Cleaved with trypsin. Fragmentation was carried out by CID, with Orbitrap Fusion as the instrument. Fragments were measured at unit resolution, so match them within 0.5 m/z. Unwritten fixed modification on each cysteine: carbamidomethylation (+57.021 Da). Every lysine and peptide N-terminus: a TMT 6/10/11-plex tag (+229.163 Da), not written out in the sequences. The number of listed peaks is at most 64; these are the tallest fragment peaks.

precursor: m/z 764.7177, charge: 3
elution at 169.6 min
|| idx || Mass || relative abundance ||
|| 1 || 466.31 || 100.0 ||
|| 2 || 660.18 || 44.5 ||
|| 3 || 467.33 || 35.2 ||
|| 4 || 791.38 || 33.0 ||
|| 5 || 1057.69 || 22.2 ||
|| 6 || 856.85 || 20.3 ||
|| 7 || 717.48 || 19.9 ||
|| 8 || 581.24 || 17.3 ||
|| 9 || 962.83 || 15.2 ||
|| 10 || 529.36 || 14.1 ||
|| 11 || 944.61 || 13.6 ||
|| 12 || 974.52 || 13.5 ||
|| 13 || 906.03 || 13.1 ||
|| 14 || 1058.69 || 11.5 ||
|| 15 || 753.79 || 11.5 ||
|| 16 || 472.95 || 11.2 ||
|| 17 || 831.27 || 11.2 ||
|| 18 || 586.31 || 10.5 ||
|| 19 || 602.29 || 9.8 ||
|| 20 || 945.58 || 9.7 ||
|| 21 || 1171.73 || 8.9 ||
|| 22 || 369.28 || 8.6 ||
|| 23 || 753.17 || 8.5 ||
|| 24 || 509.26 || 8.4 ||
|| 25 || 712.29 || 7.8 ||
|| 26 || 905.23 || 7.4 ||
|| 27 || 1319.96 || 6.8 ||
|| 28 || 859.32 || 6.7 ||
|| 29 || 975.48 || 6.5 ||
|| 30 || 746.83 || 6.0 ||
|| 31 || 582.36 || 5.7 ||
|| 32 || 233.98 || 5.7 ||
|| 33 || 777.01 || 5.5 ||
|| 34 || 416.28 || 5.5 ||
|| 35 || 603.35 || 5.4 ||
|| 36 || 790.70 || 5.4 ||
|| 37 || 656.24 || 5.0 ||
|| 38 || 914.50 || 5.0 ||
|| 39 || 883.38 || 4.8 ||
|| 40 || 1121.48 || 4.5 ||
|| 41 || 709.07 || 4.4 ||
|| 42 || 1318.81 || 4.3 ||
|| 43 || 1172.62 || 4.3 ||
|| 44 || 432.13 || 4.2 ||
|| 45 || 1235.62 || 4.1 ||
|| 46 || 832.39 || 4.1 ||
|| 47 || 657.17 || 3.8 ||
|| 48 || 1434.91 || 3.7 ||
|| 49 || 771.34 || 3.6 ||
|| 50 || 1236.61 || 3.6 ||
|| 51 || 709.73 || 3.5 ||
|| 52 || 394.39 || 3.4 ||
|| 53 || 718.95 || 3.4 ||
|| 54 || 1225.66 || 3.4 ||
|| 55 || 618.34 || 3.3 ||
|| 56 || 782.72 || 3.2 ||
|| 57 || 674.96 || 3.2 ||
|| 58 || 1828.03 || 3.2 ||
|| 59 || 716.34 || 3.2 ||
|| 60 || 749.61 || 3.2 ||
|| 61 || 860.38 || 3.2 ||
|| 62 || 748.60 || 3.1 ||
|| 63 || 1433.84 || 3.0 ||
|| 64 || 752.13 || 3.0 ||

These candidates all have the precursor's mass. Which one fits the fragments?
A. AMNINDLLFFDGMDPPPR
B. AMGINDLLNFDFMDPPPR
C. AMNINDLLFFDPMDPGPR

Answer: B

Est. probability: 0.99
Annotation: 466.31 is y4; 660.18 is b10 2+; 467.33 is y4 isotope; 791.38 is b12 2+; 1057.69 is b8; 856.85 is b13 2+; 717.48 is b11 2+; 581.24 is y5; 962.83 is b15 2+; 529.36 is b8 2+; 944.61 is b7; 974.52 is y8; 1058.69 is b8 isotope; 472.95 is b7 2+; 831.27 is b6; 586.31 is b9 2+; 602.29 is b4; 945.58 is b7 isotope; 1171.73 is b9; 369.28 is y3; 712.29 is y6; 859.32 is y7; 975.48 is y8 isotope; 582.36 is y5 isotope; 233.98 is y4 2+; 1121.48 is y9; 1318.81 is b10; 1172.62 is b9 isotope; 432.13 is b2; 1235.62 is y10; 832.39 is b6 isotope; 1236.61 is y10 isotope; 618.34 is y10 2+; 674.96 is y11 2+; 716.34 is b5; 860.38 is y7 isotope; 1433.84 is b11